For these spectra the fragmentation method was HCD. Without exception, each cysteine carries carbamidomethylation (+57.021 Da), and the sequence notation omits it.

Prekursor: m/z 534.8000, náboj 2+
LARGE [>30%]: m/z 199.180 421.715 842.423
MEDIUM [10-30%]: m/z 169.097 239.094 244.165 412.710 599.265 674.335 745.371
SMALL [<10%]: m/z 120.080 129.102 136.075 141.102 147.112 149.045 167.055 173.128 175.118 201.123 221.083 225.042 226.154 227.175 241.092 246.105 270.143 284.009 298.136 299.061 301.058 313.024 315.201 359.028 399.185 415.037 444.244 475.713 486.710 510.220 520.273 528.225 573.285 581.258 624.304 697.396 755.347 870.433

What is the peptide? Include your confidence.
LLPATEEAPK (confident)

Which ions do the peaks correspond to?
- 147.112: y1
- 244.165: y2
- 315.201: y3
- 444.244: y4
- 573.285: y5
- 674.335: y6
- 745.371: y7
- 842.423: y8
- 421.715: y8 2+
- 227.175: b2
- 129.102: y1-H2O
- 226.154: y2-H2O
- 412.710: y8-H2O 2+
- 199.180: a2
- 141.102: internal-PA-CO
- 169.097: internal-PA
- 270.143: internal-PAT
- 298.136: internal-EAP
- 399.185: internal-PATE
- 528.225: internal-PATEE
- 599.265: internal-PATEEA

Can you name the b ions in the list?
b2.

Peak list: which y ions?
y1, y2, y3, y4, y5, y6, y7 and y8.